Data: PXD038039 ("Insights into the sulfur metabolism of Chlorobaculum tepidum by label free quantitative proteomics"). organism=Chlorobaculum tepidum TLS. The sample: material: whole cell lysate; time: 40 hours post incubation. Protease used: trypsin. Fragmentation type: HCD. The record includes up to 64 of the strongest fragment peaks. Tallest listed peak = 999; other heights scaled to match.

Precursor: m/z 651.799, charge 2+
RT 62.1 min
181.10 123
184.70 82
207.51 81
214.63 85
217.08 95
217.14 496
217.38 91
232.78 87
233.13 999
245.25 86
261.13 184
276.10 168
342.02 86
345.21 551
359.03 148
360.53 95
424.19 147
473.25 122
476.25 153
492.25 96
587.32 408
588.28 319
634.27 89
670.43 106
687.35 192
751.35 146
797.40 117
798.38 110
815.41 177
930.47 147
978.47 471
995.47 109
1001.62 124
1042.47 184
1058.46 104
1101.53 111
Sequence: M(+15.99)IYQM(+15.99)QMPTK
Estimated confidence: 0.85
Other candidates: M(+15.99)IYQMQM(+15.99)PTK 0.10
Molecular formula: C55H91N13O17S3; Protein: DNA-directed RNA polymerase subunit alpha (rpoA, Q8KAJ8); Organism: Chlorobaculum tepidum; Neutral mass: 1301.583 Da; Residues the ladder does not order: M1-I2, M5-Q6, P8-K10
Interpreted peaks under the best match: 233.13 a2, 261.13 b2, 345.21 y3, 424.19 b3, 476.25 y4, 687.35 y6-CH4SO, 751.35 y6, 815.41 y7-CH4SO, 978.47 y8-CH4SO, 1042.47 y8